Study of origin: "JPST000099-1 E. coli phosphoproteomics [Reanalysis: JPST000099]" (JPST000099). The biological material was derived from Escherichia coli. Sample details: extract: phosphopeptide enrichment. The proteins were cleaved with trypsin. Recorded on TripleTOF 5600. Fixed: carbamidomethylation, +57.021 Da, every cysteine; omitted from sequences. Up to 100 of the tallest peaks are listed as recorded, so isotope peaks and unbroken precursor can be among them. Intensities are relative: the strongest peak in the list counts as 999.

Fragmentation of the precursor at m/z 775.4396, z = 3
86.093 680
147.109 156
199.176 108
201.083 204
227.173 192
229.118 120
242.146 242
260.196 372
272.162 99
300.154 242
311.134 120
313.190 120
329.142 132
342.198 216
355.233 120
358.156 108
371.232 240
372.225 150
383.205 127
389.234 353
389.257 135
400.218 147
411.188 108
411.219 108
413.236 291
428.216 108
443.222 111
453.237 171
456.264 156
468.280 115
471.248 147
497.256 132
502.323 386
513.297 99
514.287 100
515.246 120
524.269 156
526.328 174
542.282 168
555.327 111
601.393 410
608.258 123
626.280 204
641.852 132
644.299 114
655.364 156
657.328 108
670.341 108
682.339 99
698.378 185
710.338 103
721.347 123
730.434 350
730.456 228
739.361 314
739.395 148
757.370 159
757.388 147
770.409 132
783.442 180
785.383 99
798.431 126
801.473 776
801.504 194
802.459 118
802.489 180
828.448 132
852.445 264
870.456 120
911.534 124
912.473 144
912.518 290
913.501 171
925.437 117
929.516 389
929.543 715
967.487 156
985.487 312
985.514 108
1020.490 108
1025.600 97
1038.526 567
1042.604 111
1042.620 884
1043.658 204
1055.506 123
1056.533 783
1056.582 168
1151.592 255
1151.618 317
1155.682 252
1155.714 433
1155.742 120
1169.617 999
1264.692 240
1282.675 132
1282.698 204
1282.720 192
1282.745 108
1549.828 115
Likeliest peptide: AGTGIDELLDAILLQAEVLELK
Confidence in the match: 99%
Not ruled out: none in contention
Theoretical neutral mass: 2323.2886 Da | Precursor error: +3.6 ppm | Share of listed intensity explained: 54% | Bonds covered: 16 of 21 | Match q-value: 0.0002 | Taxon: Escherichia coli | Neutral mass: 2323.297 Da
Annotation:
1169.62 → b12
1042.62 → y9
1056.53 → b11
801.47 → y7
929.54 → y8
1038.53 → b11-H2O
1155.71 → y10
601.39 → y5
502.32 → y4
260.20 → y2
389.23 → y3
730.43 → y6
739.36 → b8-H2O
985.49 → b10
912.52 → y8-NH3
852.45 → b9-H2O
1151.59 → b12-H2O
300.15 → int LDA
371.23 → y3-H2O
1264.69 → b13-H2O
626.28 → b7-H2O
1282.70 → b13
757.37 → b8
456.26 → y8-H2O++
967.49 → b10-H2O
372.23 → a5
400.22 → b5
471.25 → int IDEL
911.53 → y8-H2O
229.12 → int ID
313.19 → int LQA
355.23 → int LLQ
515.25 → b6
870.46 → b9
644.30 → b7
428.22 → int QAEV
272.16 → int TGI
513.30 → y9-NH3++
1025.60 → y9-NH3